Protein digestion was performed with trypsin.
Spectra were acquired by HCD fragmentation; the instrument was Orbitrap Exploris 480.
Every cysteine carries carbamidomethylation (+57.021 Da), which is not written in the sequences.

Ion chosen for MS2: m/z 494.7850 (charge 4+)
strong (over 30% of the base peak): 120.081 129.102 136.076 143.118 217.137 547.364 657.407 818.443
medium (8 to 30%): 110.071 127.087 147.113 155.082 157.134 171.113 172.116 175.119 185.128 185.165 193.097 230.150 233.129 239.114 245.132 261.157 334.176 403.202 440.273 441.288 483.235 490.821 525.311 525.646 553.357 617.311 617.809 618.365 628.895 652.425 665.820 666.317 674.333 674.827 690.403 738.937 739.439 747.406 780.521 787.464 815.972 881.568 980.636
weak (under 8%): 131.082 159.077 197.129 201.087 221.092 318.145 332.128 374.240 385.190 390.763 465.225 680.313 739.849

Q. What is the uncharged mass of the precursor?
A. Multiplying (m/z − 1.00728) by 4 gives a neutral mass of 1975.111 Da.

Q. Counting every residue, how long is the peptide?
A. 17 residues long.

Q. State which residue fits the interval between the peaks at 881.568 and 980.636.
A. With a residue mass of 99.068, valine (V) matches the gap of 99.068.

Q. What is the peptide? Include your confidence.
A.
1. MITGPYGYLVTKVLHRK 0.99

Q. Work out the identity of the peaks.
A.
110.071 H immonium
127.087 internal GP-CO
129.102 y1-H2O
131.082 internal TG-CO
136.076 Y immonium
147.113 y1
155.082 internal GP
159.077 internal TG
193.097 internal YG-CO
217.137 a2
221.092 internal YG
230.150 internal TK
245.132 b2
318.145 internal GPY
334.176 internal GYL
385.190 b4-H2O
390.763 y6 2+
403.202 b4
440.273 y3
441.288 y7 2+
490.821 y8 2+
525.311 y13 3+
525.646 y13 3+ iso1
547.364 y9 2+
553.357 y4
628.895 y10 2+
652.425 y5
657.407 y11 2+
738.937 y12 2+
739.439 y12 2+ iso1
780.521 y6
787.464 y13 2+
815.972 y14 2+
881.568 y7
980.636 y8
Further peaks fit a co-eluting peptide: GIAEMLLNK, charge 2, m/z 494.78; its peaks: b2 171.113, y2 261.157, y3 374.240, y5 618.365, y6 747.406, y7 818.443